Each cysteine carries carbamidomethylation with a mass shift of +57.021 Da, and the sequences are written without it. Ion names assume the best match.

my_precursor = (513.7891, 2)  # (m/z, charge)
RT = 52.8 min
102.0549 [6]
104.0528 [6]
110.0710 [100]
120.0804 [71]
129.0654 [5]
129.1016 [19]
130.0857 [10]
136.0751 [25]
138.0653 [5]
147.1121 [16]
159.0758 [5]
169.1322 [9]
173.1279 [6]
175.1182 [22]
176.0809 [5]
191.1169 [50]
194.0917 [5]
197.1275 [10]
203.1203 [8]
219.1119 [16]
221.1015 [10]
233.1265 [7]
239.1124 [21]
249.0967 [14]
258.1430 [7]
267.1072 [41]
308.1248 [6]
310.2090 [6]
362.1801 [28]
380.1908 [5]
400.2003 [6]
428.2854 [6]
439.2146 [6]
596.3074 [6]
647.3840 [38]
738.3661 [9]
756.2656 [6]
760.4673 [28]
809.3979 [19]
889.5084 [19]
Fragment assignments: {"immonium E": 102.0549, "immonium H": 110.0710, "immonium Y": 136.0751, "int PV-28": 169.1322, "y1": 175.1182, "int PV": 197.1275, "a2": 239.1124, "b2-18": 249.0967, "b2": 267.1072, "int LPV": 310.2090, "b3-18": 362.1801, "b3": 380.1908, "y5": 647.3840, "y6": 760.4673, "y7": 889.5084}
Peptide matches:
  HELPVLYR: 99%
Mods: none | Chemical formula: C48H75N13O12 | Calculated mass: 1025.5658 Da | Matched intensity: 54% | Bonds covered: 4 of 7 | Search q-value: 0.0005 | Precursor neutral mass: 1025.564 Da | Order not fixed by the main ion series: P4-Y7

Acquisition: Proteins were subjected to digestion with trypsin. The peptide ions were fragmented by HCD; the mass spectrometer was Q Exactive.